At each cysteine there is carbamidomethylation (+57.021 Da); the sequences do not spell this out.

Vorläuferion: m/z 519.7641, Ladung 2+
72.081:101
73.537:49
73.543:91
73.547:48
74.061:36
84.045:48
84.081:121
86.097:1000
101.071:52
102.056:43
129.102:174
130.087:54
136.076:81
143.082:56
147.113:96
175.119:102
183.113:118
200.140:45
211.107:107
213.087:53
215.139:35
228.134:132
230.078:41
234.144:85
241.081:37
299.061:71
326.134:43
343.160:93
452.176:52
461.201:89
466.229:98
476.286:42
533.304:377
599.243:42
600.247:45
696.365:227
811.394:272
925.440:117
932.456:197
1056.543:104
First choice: LNDYGTTVR
Match confidence: 0.99
Chemical formula: C44H71N13O16; Monoisotopic mass: 1037.5142 Da; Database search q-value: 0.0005; Source protein: Cytochrome c oxidase subunit 5A, mitochondrial (NEMVEDRAFT_v1g175253, A7SX99); Taxon: Nematostella vectensis; Order taken from the database: T6-V8
Interpreted peaks: 175.119 [y1]; 476.286 [y4]; 533.304 [y5]; 696.365 [y6]; 811.394 [y7]; 925.440 [y8]; 228.134 [b2]; 343.160 [b3]; 211.107 [b2-NH3]; 326.134 [b3-NH3]; 200.140 [a2]; 230.078 [int. ND]; 72.081 [immonium V]; 74.061 [immonium T]; 86.097 [immonium L/I]; 136.076 [immonium Y]

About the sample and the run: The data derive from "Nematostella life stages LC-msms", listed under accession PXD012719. This sample is of Nematostella vectensis origin. Enzyme used for proteolysis: trypsin. The mass spectrometer was Q Exactive. Charge deconvolution was applied to those fragments whose charge was readable.